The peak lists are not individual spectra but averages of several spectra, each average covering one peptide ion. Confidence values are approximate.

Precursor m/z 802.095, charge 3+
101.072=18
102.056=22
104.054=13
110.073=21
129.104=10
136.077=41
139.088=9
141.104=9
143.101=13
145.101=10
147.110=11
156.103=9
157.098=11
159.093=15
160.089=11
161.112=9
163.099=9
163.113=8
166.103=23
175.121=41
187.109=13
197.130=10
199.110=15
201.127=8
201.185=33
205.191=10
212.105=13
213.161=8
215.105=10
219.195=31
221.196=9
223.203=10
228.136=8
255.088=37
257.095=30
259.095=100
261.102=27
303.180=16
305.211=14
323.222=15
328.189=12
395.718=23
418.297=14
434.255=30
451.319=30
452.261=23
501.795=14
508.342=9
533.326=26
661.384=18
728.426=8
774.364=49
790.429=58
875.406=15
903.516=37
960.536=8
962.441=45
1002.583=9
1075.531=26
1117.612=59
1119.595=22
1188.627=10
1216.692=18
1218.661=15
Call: (+304.21)-EVQELVDVLLSTPNMEQR
Confidence: 99%
Explained intensity: 41% | Bonds covered: 14 of 17 | Protein match: Formate hydrogenlyase subunit 5 (hycE, P16431) | Protein positions: 355-372 | Organism: Escherichia coli | Residues the ladder does not order: P13-E16
Ion assignments: 175.12 y1 +R; 303.18 y2 +Q; 774.36 y6; 875.41 y7 +T; 962.44 y8 +S; 1075.53 y9 +L; 1188.63 y10 +L; 434.26 b1 +(+304.21)-E; 533.33 b2 +V; 661.38 b3 +Q; 790.43 b4 +E; 903.52 b5 +L; 1002.58 b6 +V; 1117.61 b7 +D; 1216.69 b8 +V; 328.19 int LVD; 101.07 imm. Q; 102.06 imm. E; 104.05 imm. M; 305.21 tag ion

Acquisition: In terms of species, the sample is from Escherichia coli. Fragment ions were generated by HCD.